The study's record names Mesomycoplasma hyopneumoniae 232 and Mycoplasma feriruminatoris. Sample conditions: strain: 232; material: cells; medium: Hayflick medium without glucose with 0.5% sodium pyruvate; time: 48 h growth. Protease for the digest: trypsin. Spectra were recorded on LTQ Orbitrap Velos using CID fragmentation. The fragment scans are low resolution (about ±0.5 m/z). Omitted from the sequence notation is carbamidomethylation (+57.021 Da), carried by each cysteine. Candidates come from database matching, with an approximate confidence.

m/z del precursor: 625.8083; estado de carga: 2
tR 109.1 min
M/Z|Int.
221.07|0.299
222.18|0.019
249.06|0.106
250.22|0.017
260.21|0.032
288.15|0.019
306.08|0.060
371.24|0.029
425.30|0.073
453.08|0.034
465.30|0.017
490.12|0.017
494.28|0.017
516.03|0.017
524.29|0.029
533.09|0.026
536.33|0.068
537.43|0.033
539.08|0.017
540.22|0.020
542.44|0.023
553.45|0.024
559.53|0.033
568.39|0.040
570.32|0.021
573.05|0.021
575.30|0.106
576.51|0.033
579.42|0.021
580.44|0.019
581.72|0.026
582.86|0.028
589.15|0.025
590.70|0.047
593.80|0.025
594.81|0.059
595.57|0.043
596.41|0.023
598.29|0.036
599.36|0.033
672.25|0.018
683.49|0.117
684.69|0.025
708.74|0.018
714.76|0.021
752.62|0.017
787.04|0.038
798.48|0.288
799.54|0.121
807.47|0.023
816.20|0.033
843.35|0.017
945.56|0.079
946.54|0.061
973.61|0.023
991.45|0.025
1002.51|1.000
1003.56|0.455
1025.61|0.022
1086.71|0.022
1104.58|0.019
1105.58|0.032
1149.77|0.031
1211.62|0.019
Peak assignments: 260.21 [y2]; 536.33 [y4]; 683.49 [y5]; 798.48 [y6]; 945.56 [y7]; 1002.51 [y8]; 1149.77 [y9]; 575.30 [y9(2+)]; 249.06 [b2]; 306.08 [b3]; 453.08 [b4]; 568.39 [b5]; 991.45 [b8]; 1104.58 [b9]; 371.24 [y3-H2O]; 221.07 [a2]; 425.30 [a4]; 540.22 [a5]; 684.69 [y5+i]; 799.54 [y6+i]; 946.54 [y7+i]; 1003.56 [y8+i]
Sequence: TFGFDFFEIK, probability 99%
Elemental formula: C63H83N11O16; Monoisotopic mass: 1249.6019 Da; Error: +0.1 ppm; Matched intensity: 74%; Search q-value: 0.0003; From protein: Impact N-terminal domain-containing protein (mhp394, Q600R0); Position in protein: 178-187; Organism: Mesomycoplasma hyopneumoniae; Measured neutral mass: 1249.602 Da